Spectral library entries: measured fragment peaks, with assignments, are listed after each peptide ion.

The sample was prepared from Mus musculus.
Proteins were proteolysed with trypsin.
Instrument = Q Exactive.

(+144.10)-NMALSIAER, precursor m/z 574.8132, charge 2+
(102.06 0.01) immonium E
(110.07 0.12)
(112.09 0.02) immonium R-NH3
(120.08 0.07)
(136.08 0.02)
(145.11 0.17) whole tag
(145.11 0.02)
(157.10 0.03)
(157.11 0.02) y1-H2O
(158.09 0.07) y1-NH3
(162.13 0.03)
(173.09 0.02) AE-CO internal
(173.13 0.02) LS-CO internal
(175.12 0.45) y1
(185.09 0.03)
(201.09 0.04) AE internal
(201.12 0.03) LS internal
(203.09 0.01) MA internal
(228.18 0.02)
(231.16 0.06) a1
(233.16 0.06)
(242.11 0.02)
(246.09 0.06)
(246.16 0.02)
(254.15 0.02) ALS-H2O internal
(258.19 0.03)
(259.15 0.27) b1
(269.12 0.04)
(272.16 0.04) ALS internal
(276.07 0.02)
(277.14 0.04)
(287.14 0.05) y2-NH3
(291.21 0.12)
(296.20 0.02)
(304.16 0.02) y2
(305.14 0.06)
(317.13 0.08)
(327.20 0.02)
(340.16 0.03)
(358.17 0.09) y3-NH3
(362.20 0.05) a2
(362.25 0.02)
(367.23 0.02)
(375.20 0.06) y3
(385.19 0.03)
(386.15 0.02)
(390.19 0.13) b2
(401.26 0.03)
(402.25 0.06)
(403.20 0.02) MALS internal
(404.30 0.04)
(416.21 0.02)
(419.27 0.07)
(423.13 0.02)
(430.21 0.03)
(433.23 0.05) a3
(435.27 0.06)
(443.27 0.02)
(444.20 0.02) b3-NH3
(444.75 0.04)
(461.23 0.26) b3
(471.26 0.02) y4-NH3
(488.28 0.05) y4
(499.23 0.05)
(503.29 0.03)
(517.24 0.02)
(534.30 0.05)
(546.32 0.02)
(556.32 0.01)
(558.29 0.02) y5-NH3
(566.30 0.02) parent-NH3^2+
(588.26 0.02)
(612.32 0.02)
(643.34 0.15) b5-H2O
(647.39 0.02)
(661.35 0.09) b5
(662.29 0.03)
(688.40 0.23) y6
(704.41 0.06)
(710.33 0.08)
(744.31 0.02)
(756.42 0.05) b6-H2O
(759.44 0.29) y7
(762.32 0.02)
(774.43 0.02) b6
(791.44 0.11)
(823.41 0.06)
(845.47 0.02) b7
(872.47 0.02) y8-H2O
(888.49 0.05)
(890.48 0.35) y8
(900.46 0.02)
(969.48 0.02)
(970.47 0.02)
(974.51 0.02) b8
(986.51 0.04)
(987.49 0.10)
(1004.52 1.00)
(1015.49 0.06)
(1016.49 0.07)
Match probability: 99%

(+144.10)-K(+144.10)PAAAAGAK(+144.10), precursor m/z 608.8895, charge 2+
(101.07 0.03)
(110.07 0.15)
(112.23 0.02)
(112.47 0.02)
(123.39 0.02)
(126.06 0.05)
(128.08 0.11)
(138.05 0.09)
(139.42 0.02)
(144.06 0.02)
(144.07 0.03)
(144.99 0.02)
(145.11 0.16) whole tag
(156.94 0.02)
(158.09 0.03)
(163.12 0.16)
(168.07 0.02)
(175.12 0.13)
(186.08 0.03)
(200.65 0.02)
(201.09 0.02)
(202.10 0.02)
(204.09 0.02)
(211.60 0.02)
(219.10 0.04)
(225.10 0.03)
(228.18 0.09)
(232.14 0.03)
(240.13 0.03) PAA internal
(241.02 0.02)
(259.15 0.02)
(261.49 0.02)
(291.21 0.37) y1
(300.59 0.02)
(311.17 0.07) PAAA internal
(314.20 0.03)
(316.20 0.05)
(322.80 0.02)
(362.25 0.09) y2
(375.12 0.02)
(381.65 0.02)
(388.27 0.04)
(389.31 0.03) a1
(390.22 0.02)
(402.24 0.04) y3-NH3
(417.31 0.20) b1
(418.31 0.04)
(419.27 0.30) y3
(428.27 0.03) b7^2+
(439.23 0.05) PAAAAG internal
(446.20 0.05)
(454.16 0.03)
(465.25 0.03)
(473.26 0.03)
(483.10 0.02)
(490.31 0.19) y4
(501.25 0.07)
(511.26 0.15)
(511.30 0.02)
(514.78 0.02)
(527.32 0.03)
(530.28 0.03)
(536.28 0.03)
(544.33 0.11) y5-NH3
(560.34 0.03)
(561.35 0.12) y5
(578.31 0.03)
(585.40 0.05) b3
(590.31 0.05)
(597.32 0.03)
(599.33 0.04)
(599.82 0.04)
(599.89 0.05) parent-H2O^2+
(632.31 0.02)
(632.39 0.10) y6
(654.41 0.04)
(656.37 0.05)
(656.43 0.05) b4
(703.42 0.08) y7
(715.35 0.03)
(727.47 0.03) b5
(746.38 0.06)
(747.38 0.07)
(771.22 0.02)
(782.46 0.08)
(798.51 0.04) b6
(799.47 0.04)
(800.47 1.00) y8
(855.53 0.03) b7
(884.44 0.05)
(892.27 0.02)
(909.53 0.05)
(944.58 0.03)
(1054.51 0.02)
(1055.53 0.03)
(1058.53 0.03)
(1071.47 0.03)
(1072.68 0.44)
(1073.55 0.04)
Match probability: 99%